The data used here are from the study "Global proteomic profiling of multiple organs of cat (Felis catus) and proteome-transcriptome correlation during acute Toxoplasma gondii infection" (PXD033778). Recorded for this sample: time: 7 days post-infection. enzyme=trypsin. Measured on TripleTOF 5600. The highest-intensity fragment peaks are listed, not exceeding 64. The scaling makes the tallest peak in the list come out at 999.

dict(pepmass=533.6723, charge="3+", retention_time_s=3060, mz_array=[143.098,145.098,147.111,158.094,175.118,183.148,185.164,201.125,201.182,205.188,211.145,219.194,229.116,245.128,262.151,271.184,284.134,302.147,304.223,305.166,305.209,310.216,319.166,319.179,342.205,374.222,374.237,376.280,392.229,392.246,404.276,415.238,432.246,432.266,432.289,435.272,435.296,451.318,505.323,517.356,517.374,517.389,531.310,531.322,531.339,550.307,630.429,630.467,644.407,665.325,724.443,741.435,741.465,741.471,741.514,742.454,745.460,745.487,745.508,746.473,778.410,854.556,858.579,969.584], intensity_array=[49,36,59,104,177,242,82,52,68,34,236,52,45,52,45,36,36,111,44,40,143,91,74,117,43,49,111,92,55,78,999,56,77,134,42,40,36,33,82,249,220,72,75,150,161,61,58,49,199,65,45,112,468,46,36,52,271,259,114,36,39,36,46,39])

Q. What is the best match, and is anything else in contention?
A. (+304.21)-VILDLPLVIGSR
Confidence: high, 99%

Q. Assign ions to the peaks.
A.
- b1, 404.276
- y7, 741.465
- b4, 745.487
- int(LP-CO), 183.148
- int(LP), 211.145
- b2, 517.374
- y6, 644.407
- y1, 175.118
- y5, 531.322
- y3-NH3, 302.147
- y1-NH3, 158.094
- a1, 376.280
- int(PLV), 310.216
- y2-NH3, 245.128
- y2, 262.151
- y7-NH3, 724.443
- int(ILD), 342.205
- y9, 969.584
- y8, 854.556

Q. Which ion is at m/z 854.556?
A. The m/z 854.556 peak is y8, meaning the last 8 residues (LPLVIGSR), charge 1+.

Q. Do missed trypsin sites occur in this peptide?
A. No site was missed.